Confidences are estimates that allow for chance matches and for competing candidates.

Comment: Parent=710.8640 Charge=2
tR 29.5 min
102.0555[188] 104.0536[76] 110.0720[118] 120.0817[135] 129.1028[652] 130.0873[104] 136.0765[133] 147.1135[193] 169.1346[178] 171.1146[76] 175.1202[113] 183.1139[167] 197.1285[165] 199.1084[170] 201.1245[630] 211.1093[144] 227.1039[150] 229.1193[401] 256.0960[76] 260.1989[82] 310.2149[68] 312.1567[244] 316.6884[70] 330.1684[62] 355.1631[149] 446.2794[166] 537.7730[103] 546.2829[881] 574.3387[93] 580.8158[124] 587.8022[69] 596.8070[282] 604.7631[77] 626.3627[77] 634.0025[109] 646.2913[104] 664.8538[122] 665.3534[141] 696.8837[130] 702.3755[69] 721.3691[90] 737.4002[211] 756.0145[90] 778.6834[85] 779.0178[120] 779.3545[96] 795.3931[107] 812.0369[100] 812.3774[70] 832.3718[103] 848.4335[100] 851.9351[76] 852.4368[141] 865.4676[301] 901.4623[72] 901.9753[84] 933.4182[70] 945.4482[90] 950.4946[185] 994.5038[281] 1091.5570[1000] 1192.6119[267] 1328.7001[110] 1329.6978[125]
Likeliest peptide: EVTPEQYQWLK, probability 99%
Mods: none; Formula: C66H97N15O20; Calculated mass: 1419.7034 Da; Mass error: +7.0 ppm; Backbone bonds with an ion: 9 of 10; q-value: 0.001; From protein: Glutamate--tRNA ligase (gltX, A0A1M6G3F8); Termini: one end was not made by the enzyme
Peaks accounted for:
102.0555: a1
129.1028: y1-H2O
130.0873: y1-NH3
136.0765: Imm-Y
147.1135: y1
171.1146: internal TP-CO
199.1084: internal TP
201.1245: a2
211.1093: b2-H2O
227.1039: internal PE
229.1193: b2
260.1989: y2
312.1567: b3-H2O
330.1684: b3
355.1631: internal PEQ
446.2794: y3
537.7730: y8-NH3^2
546.2829: y8^2
574.3387: y4
587.8022: y9-H2O^2
596.8070: y9^2
646.2913: internal PEQYQ
737.4002: y5
832.3718: internal PEQYQW
848.4335: y6-NH3
865.4676: y6
994.5038: y7
1091.5570: y8
1192.6119: y9

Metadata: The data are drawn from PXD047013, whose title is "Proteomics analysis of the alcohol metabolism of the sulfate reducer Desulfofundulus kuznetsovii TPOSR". Sampled organism(s): Desulfofundulus sp. TPOSR. Experimental condition: strain: TPOSR (DSM 110707); genome: GCF_011393055.1; material: cells; time: mid-exponential phase. Proteins were cut into peptides with trypsin. These are HCD spectra acquired on Orbitrap Exploris 480.